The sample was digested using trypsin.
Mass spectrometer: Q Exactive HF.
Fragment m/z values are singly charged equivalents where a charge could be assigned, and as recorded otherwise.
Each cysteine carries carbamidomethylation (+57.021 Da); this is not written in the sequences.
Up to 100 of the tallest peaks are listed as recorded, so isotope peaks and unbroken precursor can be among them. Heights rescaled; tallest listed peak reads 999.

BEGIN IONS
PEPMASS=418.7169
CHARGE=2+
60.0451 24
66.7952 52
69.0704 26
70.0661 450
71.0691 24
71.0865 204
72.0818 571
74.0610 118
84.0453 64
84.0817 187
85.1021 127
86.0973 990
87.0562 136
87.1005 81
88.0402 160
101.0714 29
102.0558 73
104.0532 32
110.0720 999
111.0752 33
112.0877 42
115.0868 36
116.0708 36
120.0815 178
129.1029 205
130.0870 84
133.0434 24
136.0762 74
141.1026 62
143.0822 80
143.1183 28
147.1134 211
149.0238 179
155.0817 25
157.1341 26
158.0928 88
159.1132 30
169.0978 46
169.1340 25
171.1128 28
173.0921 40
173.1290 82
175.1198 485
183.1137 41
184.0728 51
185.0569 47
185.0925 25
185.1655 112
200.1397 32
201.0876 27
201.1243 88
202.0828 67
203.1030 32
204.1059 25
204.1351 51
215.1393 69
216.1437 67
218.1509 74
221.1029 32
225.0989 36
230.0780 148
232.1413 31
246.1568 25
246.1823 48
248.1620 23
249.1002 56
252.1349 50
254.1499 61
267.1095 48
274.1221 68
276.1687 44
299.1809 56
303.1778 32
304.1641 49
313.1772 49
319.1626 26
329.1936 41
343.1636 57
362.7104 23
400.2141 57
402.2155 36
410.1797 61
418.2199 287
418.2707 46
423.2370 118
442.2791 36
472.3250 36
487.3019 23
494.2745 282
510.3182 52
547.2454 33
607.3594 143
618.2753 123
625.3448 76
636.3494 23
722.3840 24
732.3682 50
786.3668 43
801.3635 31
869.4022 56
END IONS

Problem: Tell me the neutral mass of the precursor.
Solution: 835.419 Da, obtained as 2 × (m/z − 1.00728).

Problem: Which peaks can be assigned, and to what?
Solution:
86.10	L/I immonium
175.12	y1
494.27	y4
120.08	F immonium
88.04	D immonium
230.08	b2
607.36	y5
87.06	a1
74.06	T immonium
423.24	y3
158.09	y1-NH3
87.10	L/I immonium 13C
202.08	a2
343.16	b3
276.17	y2
112.09	R-NH3 immonium
722.38	y6

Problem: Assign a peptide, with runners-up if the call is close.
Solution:
* NDLAFTR | 99%

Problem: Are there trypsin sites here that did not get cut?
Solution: Count: 0.

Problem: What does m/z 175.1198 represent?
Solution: Ion y1 is the peak at m/z 175.1198: the last residue (R), charge 1+.

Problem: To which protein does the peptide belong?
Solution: UvrABC system protein B (uvrB, A0ABY3Z926), residues 222 to 228.

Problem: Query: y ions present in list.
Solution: y1, y2, y3, y4, y5 and y6.